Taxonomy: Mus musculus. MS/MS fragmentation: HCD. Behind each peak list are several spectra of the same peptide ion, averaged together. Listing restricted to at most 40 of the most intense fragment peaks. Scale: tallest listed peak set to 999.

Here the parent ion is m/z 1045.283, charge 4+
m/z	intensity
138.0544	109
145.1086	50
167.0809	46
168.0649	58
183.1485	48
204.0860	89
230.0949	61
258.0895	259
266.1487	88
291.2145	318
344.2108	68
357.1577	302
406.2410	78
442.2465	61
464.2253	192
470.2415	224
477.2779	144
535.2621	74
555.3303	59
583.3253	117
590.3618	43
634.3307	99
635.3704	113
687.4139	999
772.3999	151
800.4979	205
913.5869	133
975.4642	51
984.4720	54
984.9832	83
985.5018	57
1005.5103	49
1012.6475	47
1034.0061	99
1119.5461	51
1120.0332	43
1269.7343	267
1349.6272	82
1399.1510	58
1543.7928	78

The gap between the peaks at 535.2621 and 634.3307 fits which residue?
Gap: 99.0686 | Match: valine (V) | Residue mass: 99.0684

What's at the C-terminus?
Lysine (K).

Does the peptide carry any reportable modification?
Yes. Modification list: an iTRAQ 4-plex tag on the N-terminus, phosphorylation on T14, carbamidomethylation on C29 and an iTRAQ 4-plex tag on K37.

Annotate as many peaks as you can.
145.1086 whole tag, 230.0949 int PC(cam)-CO, 258.0895 int PC(cam), 291.2145 y1, 344.2108 y5++, 357.1577 int PC(cam)V, 406.2410 y2, 464.2253 b3, 470.2415 int VLPC(cam), 477.2779 y3, 535.2621 b4, 583.3253 int PC(cam)VLL, 590.3618 y4, 634.3307 b5, 635.3704 y10++, 687.4139 y5, 772.3999 b14-H3PO4++, 800.4979 y6, 913.5869 y7, 975.4642 b17-H2O++, 984.4720 b17++, 984.9832 b17++ 13C, 1005.5103 b9, 1012.6475 y8, 1034.0061 b18++, 1269.7343 y10, 1543.7928 b14-H3PO4

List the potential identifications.
(itraq4)-FGDAVGSVQLGRET(ph)PTQVGNGGDTEVLPC(cam)VLLPLADK(itraq4) [0.90]; (itraq4)-FGDAVGS(ph)VQLGRETPTQVGNGGDTEVLPC(cam)VLLPLADK(itraq4) [0.10]
The doubt is over which residue is modified.

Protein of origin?
Junctional cadherin 5-associated protein (Jcad, Q5DTX6), residues 986 to 1022.